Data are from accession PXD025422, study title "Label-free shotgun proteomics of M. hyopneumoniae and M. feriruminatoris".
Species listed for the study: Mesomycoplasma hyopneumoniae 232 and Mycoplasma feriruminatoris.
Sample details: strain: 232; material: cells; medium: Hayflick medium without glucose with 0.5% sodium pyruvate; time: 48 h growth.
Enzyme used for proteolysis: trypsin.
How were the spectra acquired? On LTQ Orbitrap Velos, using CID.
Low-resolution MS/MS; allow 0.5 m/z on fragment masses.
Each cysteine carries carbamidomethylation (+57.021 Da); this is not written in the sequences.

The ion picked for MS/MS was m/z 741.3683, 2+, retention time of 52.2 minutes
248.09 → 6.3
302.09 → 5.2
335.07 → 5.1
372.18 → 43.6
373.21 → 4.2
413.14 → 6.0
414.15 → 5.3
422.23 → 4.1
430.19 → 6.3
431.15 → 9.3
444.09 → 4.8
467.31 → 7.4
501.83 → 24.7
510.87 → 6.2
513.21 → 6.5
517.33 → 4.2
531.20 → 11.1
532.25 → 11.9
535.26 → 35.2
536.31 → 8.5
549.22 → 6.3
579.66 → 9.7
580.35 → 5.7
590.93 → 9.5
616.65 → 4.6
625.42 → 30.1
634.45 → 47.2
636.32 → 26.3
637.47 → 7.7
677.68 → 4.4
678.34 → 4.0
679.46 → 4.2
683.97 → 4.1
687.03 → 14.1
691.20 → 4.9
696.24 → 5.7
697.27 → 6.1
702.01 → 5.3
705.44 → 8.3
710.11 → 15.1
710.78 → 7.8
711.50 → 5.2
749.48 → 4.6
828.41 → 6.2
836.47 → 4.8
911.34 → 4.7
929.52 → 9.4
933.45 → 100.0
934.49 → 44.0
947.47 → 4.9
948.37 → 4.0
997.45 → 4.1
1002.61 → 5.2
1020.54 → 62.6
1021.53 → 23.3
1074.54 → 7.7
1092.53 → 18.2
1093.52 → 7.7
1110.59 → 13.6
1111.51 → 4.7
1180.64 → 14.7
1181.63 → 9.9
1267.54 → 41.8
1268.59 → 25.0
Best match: TLSCSPSLTYPQK (99%)
Modifications: only the fixed ones
Calculated mass: 1480.7232 Da
Error: -0.8 ppm
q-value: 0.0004
Protein match: Lon protease (lon, Q600B5)
Protein positions: 234-246
Organism: Mesomycoplasma hyopneumoniae
Measured neutral mass: 1480.722 Da
Termini: one end was not made by the enzyme
Residues whose order the peaks leave open: T1-L2, P11-K13
Labelled peaks: y3 = 372.18 | y4 = 535.26 | y5 = 636.32 | y6 = 749.48 | y7 = 836.47 | y8 = 933.45 | y8++ = 467.31 | y9 = 1020.54 | y9++ = 510.87 | y10 = 1180.64 | y10++ = 590.93 | y11 = 1267.54 | y11++ = 634.45 | b3 = 302.09 | b5 = 549.22 | b9 = 947.47 | b10 = 1110.59 | y4-H2O = 517.33 | y9-H2O = 1002.61 | y9-H2O++ = 501.83 | y11-H2O++ = 625.42 | b4-H2O = 444.09 | b5-H2O = 531.20 | b8-H2O = 828.41 | b9-H2O = 929.52 | b10-H2O = 1092.53 | y3 13C = 373.21 | y4 13C = 536.31 | y5 13C = 637.47 | y8 13C = 934.49 | y9 13C = 1021.53 | b10-H2O 13C = 1093.52 | b10 13C = 1111.51 | y10 13C = 1181.63 | y11 13C = 1268.59